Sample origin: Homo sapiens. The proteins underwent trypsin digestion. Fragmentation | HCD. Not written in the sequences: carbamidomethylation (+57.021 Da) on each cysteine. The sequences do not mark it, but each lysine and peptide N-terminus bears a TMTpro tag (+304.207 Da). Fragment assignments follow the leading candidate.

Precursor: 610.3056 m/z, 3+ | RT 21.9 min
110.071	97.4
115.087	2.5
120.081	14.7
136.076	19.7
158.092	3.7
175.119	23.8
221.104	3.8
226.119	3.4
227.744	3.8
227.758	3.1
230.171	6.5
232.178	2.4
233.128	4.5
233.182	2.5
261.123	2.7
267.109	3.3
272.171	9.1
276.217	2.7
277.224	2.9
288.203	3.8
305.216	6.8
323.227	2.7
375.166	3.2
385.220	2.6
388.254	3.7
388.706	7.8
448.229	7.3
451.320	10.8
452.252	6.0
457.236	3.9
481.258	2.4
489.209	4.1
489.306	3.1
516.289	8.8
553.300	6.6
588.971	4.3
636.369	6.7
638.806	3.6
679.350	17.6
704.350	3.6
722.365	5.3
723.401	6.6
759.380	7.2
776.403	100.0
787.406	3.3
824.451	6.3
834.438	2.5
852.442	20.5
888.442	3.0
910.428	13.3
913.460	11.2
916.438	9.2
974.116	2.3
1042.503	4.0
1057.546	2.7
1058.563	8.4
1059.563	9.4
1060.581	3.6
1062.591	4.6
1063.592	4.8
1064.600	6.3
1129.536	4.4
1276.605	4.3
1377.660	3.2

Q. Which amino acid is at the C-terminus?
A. That is arginine (R).

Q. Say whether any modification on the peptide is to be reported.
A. Yes, oxidation on M1.

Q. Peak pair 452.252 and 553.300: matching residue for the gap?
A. The two peaks differ by 101.048; this matches threonine (T), residue mass 101.048.

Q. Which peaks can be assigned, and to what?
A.
ion	m/z
immonium H	110.071
immonium F	120.081
immonium Y	136.076
y1-NH3+	158.092
y1+	175.119
internal-PY-CO	233.128
internal-PY	261.123
internal-EH	267.109
y2+	288.203
whole tag	305.216
internal-PYN	375.166
y3-NH3+	385.220
y6++	388.706
b1+	452.252
y7++	457.236
internal-PYNN	489.209
y4+	516.289
b2+	553.300
precursor-CH4SO+++	588.971
b3-CH4SO+	636.369
y10++	638.806
y5+	679.350
b4-CH4SO+	723.401
y6-NH3+	759.380
y6+	776.403
b4+	787.406
b5-CH4SO+	852.442
a5+	888.442
y7+	913.460
b5+	916.438
y8+	1042.503
y9+	1129.536
y10+	1276.605
y11+	1377.660

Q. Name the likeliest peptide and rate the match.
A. M(+15.99)TFSEHPYNNLR, 0.99